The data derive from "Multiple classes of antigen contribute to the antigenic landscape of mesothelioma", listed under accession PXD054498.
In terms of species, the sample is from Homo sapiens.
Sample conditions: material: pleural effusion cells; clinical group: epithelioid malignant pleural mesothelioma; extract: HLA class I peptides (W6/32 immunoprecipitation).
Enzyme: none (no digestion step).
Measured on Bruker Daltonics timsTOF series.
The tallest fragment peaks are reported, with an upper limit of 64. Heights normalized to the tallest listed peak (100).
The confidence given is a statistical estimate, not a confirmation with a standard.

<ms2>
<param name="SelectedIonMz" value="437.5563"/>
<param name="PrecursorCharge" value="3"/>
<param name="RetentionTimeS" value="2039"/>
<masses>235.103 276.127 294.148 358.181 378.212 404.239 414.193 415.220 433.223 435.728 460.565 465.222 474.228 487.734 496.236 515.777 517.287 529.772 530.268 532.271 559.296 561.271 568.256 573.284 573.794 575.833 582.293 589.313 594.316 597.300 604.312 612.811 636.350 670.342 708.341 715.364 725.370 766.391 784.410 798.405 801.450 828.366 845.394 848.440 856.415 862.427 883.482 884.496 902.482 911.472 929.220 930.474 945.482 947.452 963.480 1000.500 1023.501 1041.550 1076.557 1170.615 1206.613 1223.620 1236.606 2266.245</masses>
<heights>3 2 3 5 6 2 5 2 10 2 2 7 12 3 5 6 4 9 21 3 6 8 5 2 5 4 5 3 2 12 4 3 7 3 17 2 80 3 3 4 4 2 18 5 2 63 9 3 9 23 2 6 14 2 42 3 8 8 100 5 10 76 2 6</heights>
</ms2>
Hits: {"SFLTHQRFQF": 0.99}
Monoisotopic mass: 1309.6568 Da
Mass error: -7.4 ppm
Bond coverage: 9 of 9
Source protein: Major facilitator superfamily domain-containing protein 10 (MFSD10, Q14728)
Residues: 294-303
Precursor neutral mass: 1309.647 Da
Peaks accounted for:
235.10	b2
276.13	y2-H2O
294.15	y2
435.73	b7^2+
529.77	y8-H2O^2+
530.27	y8-NH3^2+
573.28	b9^2+
597.30	y4
708.34	y5-NH3
725.37	y5
845.39	y6-NH3
862.43	y6
945.48	y7-H2O
963.48	y7
1000.50	b8-NH3
1076.56	y8
1206.61	y9-NH3
1223.62	y9